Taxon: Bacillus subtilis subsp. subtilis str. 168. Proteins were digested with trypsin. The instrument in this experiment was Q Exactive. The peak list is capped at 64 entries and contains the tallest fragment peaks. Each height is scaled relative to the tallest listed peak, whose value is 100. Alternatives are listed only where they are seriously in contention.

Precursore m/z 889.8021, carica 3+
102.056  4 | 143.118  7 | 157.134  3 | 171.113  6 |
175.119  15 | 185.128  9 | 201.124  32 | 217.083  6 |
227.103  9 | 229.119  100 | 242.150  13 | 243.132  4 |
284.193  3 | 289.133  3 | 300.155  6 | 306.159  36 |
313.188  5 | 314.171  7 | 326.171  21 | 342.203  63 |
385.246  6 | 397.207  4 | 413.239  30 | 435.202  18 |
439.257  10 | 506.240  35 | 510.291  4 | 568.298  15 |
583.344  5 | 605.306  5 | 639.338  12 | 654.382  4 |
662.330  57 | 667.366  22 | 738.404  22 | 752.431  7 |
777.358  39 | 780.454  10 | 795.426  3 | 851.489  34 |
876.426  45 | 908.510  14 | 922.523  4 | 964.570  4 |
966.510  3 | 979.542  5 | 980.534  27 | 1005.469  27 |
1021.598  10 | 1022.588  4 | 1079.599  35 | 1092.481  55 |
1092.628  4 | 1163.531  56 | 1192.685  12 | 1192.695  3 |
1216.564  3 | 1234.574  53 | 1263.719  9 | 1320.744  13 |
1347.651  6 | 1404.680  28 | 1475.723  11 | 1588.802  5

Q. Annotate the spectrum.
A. imm E 102.056; int(GI-CO) 143.118; int(IA-CO) 157.134; int(GI) 171.113; y(1) 175.119; int(IA) 185.128; a(2) 201.124; int(SE) 217.083; int(PE) 227.103; b(2) 229.119; int(IAG) 242.150; int(EI) 243.132; y(2)-NH3 289.133; int(VAE) 300.155; y(2) 306.159; int(AGIA) 313.188; int(EIA) 314.171; int(PEV) 326.171; b(3) 342.203; a(4) 385.246; int(APEV) 397.207; b(4) 413.239; y(3) 435.202; int(PEVI) 439.257; y(4) 506.240; b(5) 510.291; int(PEVIE) 568.298; y(5) 605.306; b(6) 639.338; y(6) 662.330; int(PEVIEV) 667.366; b(7) 738.404; y(7) 777.358; b(8) 851.489; y(8) 876.426; b(9) 980.534; y(9) 1005.469; b(10) 1079.599; y(11) 1163.531; b(11) 1192.685; y(12)-H2O 1216.564; y(12) 1234.574; b(12) 1263.719; b(13) 1320.744; y(13) 1347.651; y(14) 1404.680; y(15) 1475.723; y(16) 1588.802

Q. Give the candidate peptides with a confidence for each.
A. VEIAPEVIEVIAGIAASEVDGVAEMR
Reliability: 99%
Lower-ranked matches: -

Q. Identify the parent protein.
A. Uncharacterized protein YqhY (yqhY, P54519), residues 19 to 44.